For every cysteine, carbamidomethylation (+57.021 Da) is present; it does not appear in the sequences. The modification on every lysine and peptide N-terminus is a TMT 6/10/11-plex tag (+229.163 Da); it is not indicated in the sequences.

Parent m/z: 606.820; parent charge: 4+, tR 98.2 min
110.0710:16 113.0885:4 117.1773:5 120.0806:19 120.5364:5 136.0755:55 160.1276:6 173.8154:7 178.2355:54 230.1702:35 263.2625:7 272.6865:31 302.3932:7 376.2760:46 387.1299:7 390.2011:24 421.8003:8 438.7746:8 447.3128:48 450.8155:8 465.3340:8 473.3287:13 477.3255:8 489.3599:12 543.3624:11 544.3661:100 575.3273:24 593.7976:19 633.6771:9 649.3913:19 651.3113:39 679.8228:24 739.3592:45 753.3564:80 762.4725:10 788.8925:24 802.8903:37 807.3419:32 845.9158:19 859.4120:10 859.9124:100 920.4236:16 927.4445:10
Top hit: CPFPSRPDNGFVNYPAK (confidence 90%)
PTMs: only the fixed ones | Formula: C105[13C]8H168N26[15N]2O29S | Protein: Beta-2-glycoprotein 1 (APOH, A0ABI7X0V5) | Residues: 205-221 | Order taken from the database: P2-D8, N9-N13
Peak assignments:
- y3, 544.3661
- immonium Y, 136.0755
- y2, 447.3128
- y1, 376.2760
- tag ion, 230.1702
- y3++, 272.6865
- b1, 390.2011
- b8++, 593.7976
- immonium F, 120.0806
- b13++, 859.4120

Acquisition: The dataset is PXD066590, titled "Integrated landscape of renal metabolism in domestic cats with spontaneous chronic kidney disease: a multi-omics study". The sample was obtained from Felis catus. Recorded for this sample: material: kidney medulla. Enzymatic digestion was performed using trypsin. Instrument used: Orbitrap Fusion Lumos.